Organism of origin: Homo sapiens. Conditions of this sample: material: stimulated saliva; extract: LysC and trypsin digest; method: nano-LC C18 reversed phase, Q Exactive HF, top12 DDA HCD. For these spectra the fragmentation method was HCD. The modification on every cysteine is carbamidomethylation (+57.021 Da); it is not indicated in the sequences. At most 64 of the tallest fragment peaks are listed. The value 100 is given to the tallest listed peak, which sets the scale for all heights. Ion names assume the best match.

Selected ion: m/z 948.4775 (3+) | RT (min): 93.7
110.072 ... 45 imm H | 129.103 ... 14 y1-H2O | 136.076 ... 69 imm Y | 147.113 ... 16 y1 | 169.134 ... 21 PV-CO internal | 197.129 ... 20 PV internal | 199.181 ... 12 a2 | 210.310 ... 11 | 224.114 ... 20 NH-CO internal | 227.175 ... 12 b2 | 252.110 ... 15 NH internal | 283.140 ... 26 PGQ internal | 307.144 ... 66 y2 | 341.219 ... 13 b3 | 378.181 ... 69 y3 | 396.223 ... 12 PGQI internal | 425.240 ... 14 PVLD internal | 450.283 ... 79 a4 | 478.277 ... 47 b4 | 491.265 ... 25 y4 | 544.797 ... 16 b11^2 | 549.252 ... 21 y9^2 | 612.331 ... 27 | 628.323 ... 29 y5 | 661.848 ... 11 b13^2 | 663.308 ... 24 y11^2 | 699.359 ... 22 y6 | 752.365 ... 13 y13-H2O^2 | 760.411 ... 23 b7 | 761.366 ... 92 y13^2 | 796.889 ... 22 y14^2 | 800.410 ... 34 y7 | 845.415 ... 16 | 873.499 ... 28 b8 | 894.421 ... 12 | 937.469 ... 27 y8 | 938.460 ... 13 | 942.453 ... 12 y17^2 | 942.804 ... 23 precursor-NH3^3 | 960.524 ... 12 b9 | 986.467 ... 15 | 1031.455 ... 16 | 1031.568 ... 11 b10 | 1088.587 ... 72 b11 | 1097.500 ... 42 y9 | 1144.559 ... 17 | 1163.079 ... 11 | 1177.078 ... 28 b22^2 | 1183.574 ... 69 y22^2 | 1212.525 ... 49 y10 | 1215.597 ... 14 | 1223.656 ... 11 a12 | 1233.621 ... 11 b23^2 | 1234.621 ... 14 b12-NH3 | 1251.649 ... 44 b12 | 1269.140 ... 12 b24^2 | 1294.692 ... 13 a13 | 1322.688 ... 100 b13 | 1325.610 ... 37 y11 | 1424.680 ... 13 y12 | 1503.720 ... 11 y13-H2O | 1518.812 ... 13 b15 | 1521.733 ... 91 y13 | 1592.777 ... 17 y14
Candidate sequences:
  ILNHPGQISAGYAPVLDCHTAHIACK (confident)
Formula: C124H195N37O36S2
Error: +3.5 ppm
Precursor neutral mass: 2842.411 Da